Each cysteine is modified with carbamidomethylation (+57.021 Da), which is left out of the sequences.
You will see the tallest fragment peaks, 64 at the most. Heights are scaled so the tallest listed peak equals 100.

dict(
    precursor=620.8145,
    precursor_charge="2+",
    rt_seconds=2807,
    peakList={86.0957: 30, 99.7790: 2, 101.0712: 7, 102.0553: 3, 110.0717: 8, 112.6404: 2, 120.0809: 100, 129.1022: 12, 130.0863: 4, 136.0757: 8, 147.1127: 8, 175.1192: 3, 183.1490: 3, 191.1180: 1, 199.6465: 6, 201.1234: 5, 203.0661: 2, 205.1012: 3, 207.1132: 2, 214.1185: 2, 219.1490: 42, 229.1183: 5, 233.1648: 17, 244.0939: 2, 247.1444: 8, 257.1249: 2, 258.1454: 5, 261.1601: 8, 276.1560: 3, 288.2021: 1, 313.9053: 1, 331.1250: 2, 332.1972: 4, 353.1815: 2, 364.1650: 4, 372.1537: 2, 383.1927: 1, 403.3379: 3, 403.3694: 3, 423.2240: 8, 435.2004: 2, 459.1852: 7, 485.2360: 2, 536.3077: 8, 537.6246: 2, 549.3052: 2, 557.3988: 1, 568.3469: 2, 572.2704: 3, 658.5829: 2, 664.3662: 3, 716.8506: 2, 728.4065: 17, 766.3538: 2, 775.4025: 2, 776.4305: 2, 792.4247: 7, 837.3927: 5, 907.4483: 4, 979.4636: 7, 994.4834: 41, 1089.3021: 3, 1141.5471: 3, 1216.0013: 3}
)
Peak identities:
imm(L/I)	86.0957
imm(Q)	101.0712
imm(E)	102.0553
imm(F)	120.0809
y1-18	129.1022
y1-17	130.0863
y1	147.1127
SD internal	203.0661
a2	219.1490
DQ internal	244.0939
b2	247.1444
QQ internal	257.1249
y2-18	258.1454
y2	276.1560
SDQ internal	331.1250
DQQ internal	372.1537
y3	423.2240
SDQQ internal	459.1852
DQQL internal	485.2360
y4	536.3077
y5	664.3662
y6-17	775.4025
y6	792.4247
y7	907.4483
y8	994.4834
y9	1141.5471
Assignment: VFSDQQLFEK
How sure: 99%
Modified residues: none | Calculated mass: 1239.6136 Da | Precursor error: +0.7 ppm | Bonds covered: 9 of 9 | Order not shown by the fragments: none
Likely also present: FIAAAFPSACGK (2+), giving b2 261.1601, b3 332.1972, y3 364.1650, y4 435.2004, y7 766.3538, y8 837.3927, y10 979.4636

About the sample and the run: This one is from Schistosoma mansoni. Sample conditions: material: esophageal fragment; time: adult, 45 days after mouse infection. The digest was prepared with trypsin.